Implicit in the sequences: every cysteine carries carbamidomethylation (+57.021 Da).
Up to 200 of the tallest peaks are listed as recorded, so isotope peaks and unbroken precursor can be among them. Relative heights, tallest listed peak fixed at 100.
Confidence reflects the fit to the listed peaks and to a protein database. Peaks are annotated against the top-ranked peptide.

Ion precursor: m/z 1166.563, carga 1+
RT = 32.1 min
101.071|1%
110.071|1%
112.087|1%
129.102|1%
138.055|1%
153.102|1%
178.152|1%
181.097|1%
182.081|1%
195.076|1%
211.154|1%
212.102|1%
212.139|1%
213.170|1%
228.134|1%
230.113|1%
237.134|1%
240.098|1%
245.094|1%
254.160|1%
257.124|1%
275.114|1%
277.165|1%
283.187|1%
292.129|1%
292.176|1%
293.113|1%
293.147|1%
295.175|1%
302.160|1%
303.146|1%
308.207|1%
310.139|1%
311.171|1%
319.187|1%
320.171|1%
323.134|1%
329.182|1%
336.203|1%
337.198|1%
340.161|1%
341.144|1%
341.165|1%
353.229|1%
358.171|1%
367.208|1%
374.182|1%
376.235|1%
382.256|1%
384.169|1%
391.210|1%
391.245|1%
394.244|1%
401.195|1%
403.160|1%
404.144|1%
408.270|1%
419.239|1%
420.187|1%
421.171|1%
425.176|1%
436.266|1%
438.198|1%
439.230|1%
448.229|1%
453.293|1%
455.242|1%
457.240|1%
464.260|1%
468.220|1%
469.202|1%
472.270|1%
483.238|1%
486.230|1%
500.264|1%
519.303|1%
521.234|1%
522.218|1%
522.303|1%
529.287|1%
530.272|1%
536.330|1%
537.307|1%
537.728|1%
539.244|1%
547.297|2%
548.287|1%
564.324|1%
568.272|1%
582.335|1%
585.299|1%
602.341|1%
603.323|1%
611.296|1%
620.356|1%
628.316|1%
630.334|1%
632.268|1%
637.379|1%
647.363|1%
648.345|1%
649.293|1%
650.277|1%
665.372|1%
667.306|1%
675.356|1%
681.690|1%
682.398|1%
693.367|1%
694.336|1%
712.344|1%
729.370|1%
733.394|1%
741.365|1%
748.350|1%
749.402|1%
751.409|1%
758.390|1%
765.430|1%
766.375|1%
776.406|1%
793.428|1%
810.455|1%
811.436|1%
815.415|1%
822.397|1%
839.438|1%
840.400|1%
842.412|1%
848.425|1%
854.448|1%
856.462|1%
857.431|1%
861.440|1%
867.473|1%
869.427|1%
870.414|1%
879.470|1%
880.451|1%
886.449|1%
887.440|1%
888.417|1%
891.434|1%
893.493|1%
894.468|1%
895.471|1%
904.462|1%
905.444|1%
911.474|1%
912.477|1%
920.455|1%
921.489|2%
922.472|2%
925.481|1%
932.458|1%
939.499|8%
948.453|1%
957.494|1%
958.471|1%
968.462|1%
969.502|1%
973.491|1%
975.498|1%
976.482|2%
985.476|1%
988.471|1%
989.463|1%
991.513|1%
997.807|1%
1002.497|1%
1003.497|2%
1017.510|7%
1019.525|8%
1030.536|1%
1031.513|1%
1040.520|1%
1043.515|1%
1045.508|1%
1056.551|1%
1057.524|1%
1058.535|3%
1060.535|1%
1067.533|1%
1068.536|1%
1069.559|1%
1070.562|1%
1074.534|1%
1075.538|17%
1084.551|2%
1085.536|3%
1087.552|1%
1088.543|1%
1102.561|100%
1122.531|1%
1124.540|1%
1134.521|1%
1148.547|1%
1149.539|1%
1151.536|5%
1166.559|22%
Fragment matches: [(182.081, "y1"), (310.139, "y2"), (438.198, "y3"), (539.244, "y4"), (667.306, "y5"), (766.375, "y6"), (922.472, "y7"), (1019.525, "y8"), (245.094, "b2"), (401.195, "b3"), (500.264, "b4"), (628.316, "b5"), (729.370, "b6"), (857.431, "b7"), (985.476, "b8"), (292.129, "y2-H2O"), (420.187, "y3-H2O"), (521.234, "y4-H2O"), (522.218, "y4-NH3"), (649.293, "y5-H2O"), (650.277, "y5-NH3"), (748.350, "y6-H2O"), (904.462, "y7-H2O"), (905.444, "y7-NH3"), (1002.497, "y8-NH3"), (181.097, "b2-CH4SO"), (337.198, "b3-CH4SO"), (436.266, "b4-CH4SO"), (483.238, "b4-NH3"), (564.324, "b5-CH4SO"), (611.296, "b5-NH3"), (665.372, "b6-CH4SO"), (712.344, "b6-NH3"), (793.428, "b7-CH4SO"), (840.400, "b7-NH3"), (921.489, "b8-CH4SO"), (968.462, "b8-NH3"), (472.270, "a4"), (957.494, "a8"), (1102.561, "precursor-CH4SO"), (1148.547, "precursor-H2O"), (1166.559, "precursor"), (101.071, "Imm-Q"), (112.087, "Imm-R-NH3")]
Hits:
- M[Oxidation]PRVQTQQY: 90%
Chemical formula: C49H79N15O16S
Theoretical neutral mass: 1165.5550 Da
Share of listed intensity explained: 63%
Bonds covered: 8 of 8
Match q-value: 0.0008
Stretches of unproven order: none

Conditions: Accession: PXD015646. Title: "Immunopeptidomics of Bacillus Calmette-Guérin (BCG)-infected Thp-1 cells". Experimental condition: organism: Homo sapiens infected with Mycobacterium bovis BCG; strain: THP-1; material: macrophage-like cells (PMA-differentiated); treatment: infection with BCG-GFP; extract: HLA class I-bound peptides (W6/32 immunoprecipitation); fraction: pooled even HPLC fractions. Take into account that no protease digestion was applied to these peptides. Instrument of acquisition: Orbitrap Fusion Lumos.